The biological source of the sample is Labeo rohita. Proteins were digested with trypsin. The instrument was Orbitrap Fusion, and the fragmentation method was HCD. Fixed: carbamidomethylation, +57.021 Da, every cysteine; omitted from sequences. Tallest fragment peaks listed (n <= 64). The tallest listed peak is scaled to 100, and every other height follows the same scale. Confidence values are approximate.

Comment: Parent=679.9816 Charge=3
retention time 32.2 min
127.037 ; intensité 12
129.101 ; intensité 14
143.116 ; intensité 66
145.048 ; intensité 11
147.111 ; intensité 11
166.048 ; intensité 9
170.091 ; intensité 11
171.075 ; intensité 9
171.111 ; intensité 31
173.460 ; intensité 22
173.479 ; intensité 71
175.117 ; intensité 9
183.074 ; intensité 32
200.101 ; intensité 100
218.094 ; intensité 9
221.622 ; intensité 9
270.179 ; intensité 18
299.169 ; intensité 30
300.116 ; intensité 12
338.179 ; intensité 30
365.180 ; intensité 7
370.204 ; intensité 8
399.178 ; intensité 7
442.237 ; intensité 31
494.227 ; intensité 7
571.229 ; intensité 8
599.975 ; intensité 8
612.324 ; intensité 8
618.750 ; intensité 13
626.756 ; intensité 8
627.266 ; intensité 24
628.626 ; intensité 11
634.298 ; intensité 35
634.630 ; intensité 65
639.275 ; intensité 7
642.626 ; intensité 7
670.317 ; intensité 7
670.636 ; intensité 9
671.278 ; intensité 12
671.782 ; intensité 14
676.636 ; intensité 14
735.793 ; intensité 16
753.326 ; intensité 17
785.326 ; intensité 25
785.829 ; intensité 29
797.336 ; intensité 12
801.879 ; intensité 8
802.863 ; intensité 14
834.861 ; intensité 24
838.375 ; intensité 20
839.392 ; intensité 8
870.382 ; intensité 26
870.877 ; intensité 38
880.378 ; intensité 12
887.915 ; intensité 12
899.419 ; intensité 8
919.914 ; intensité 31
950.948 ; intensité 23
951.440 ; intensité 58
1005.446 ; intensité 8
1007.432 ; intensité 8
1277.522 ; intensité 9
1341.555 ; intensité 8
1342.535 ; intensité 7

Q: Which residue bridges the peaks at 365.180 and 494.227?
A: The difference is 129.047, which corresponds to glutamate (E), residue mass 129.043.

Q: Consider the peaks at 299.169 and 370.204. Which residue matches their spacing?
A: For a gap of 71.035, the match is alanine (A), with residue mass 71.037.

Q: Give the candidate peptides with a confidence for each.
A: AQVAVVEGDDEKSSEEAM[Oxidation]K [99%]

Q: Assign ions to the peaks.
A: 129.101 y1-H2O; 147.111 y1; 183.074 b2-NH3; 200.101 b2; 270.179 internal VAV; 299.169 b3; 365.180 y3; 370.204 b4; 399.178 y7 2+; 494.227 y4; 639.275 y12-CH4SO 2+; 671.278 y12 2+; 671.782 y12 2+ iso1; 735.793 y13 2+; 753.326 y14-CH4SO 2+; 785.326 y14 2+; 785.829 y14 2+ iso1; 797.336 y7; 802.863 y15-CH4SO 2+; 834.861 y15 2+; 838.375 y16-CH4SO 2+; 870.382 y16 2+; 870.877 y16 2+ iso1; 887.915 y17-CH4SO 2+; 919.914 y17 2+; 1341.555 y12